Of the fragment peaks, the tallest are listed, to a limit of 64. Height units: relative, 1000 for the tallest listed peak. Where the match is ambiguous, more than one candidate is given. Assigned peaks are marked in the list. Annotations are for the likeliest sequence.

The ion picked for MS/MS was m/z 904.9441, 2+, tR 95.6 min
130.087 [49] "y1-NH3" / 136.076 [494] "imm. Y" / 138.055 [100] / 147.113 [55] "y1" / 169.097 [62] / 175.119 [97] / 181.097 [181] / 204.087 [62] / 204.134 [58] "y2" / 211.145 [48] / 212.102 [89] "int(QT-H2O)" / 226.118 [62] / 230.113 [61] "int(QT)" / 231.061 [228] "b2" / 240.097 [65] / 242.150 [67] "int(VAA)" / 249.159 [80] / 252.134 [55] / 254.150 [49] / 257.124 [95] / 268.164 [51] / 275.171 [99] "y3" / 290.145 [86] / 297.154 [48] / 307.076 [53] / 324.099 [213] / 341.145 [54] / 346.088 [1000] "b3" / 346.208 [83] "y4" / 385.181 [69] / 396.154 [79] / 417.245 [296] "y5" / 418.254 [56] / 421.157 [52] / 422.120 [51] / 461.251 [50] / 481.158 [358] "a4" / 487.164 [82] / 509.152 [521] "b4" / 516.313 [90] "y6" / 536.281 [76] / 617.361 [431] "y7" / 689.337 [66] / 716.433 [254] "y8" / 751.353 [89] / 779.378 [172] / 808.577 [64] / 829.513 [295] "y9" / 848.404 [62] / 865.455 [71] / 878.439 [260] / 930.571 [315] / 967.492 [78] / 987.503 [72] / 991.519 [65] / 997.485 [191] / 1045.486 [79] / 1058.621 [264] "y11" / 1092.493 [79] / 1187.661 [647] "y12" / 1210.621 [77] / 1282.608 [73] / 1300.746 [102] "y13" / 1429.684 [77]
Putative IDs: {"DDDYIEQTLVTVAAAGK": 0.90}
Mods: none | Formula: C78H125N19O30 | Explained intensity: 59% | Bond coverage: 14 of 16 | Measured neutral mass: 1807.874 Da

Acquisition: Sample source (organism): Homo sapiens. Fragmentation = HCD.